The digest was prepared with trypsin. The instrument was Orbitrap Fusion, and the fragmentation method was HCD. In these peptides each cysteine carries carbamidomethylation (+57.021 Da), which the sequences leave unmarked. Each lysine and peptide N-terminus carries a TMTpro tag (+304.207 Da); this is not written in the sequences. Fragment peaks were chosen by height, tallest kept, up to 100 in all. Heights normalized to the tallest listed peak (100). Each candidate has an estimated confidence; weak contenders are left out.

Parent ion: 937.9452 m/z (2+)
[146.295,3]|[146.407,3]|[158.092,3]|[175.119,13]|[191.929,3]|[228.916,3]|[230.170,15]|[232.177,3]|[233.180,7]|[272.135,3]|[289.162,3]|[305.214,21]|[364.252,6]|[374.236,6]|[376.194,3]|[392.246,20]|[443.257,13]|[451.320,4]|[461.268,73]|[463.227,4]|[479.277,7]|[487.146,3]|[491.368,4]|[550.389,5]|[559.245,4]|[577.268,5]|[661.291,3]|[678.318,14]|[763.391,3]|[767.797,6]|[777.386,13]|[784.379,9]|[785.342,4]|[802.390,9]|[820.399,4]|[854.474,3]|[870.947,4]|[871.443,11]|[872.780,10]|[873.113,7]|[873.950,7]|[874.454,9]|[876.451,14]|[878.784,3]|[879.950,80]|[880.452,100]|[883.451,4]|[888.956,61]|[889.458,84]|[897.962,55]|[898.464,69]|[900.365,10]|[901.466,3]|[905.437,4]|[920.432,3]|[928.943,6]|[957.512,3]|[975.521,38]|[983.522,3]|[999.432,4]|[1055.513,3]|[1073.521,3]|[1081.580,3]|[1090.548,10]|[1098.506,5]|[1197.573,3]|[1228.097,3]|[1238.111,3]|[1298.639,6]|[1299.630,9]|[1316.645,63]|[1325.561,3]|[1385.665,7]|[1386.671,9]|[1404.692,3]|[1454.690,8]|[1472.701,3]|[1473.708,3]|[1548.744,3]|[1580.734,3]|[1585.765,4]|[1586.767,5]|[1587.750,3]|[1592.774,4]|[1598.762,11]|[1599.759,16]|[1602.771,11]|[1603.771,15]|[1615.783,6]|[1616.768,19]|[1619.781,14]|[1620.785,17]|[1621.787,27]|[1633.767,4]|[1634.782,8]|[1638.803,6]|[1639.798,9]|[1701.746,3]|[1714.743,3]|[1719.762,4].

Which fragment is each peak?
{"y1 +R": 175.119, "y2 +N": 289.162, "y3 +S": 376.194, "y4 +S": 463.227, "y5 +N": 577.268, "y6 +T": 678.318, "y7 +V": 777.386, "y8 +V": 876.451, "y9 +V": 975.521, "y10 +D": 1090.548, "y12 +PE": 1316.645, "b1 +S": 392.246, "b2 +S[+79.9663]": 559.245, "b4 +PE": 785.342, "b5 +D": 900.365, "b6 +V": 999.432, "b7 +V": 1098.506, "b8 +V": 1197.573, "y1-NH3": 158.092, "y2-NH3": 272.135, "y6-NH3": 661.291, "y9-H2O": 957.512, "y10-NH3": 1073.521, "y13-H3PO4": 1385.665, "b2-H3PO4": 461.268, "b5-H3PO4": 802.390, "b6-H3PO4": 901.466, "a1": 364.252, "precursor-H3PO4^2": 888.956, "precursor-H2O^2": 928.943, "intact tag": 305.214, "precursor-H3PO4^2 isotope": 889.458, "y13-H3PO4 isotope": 1386.671}

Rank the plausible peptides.
SS[+79.9663]PEDVVVTNSSNR
Match probability: 99%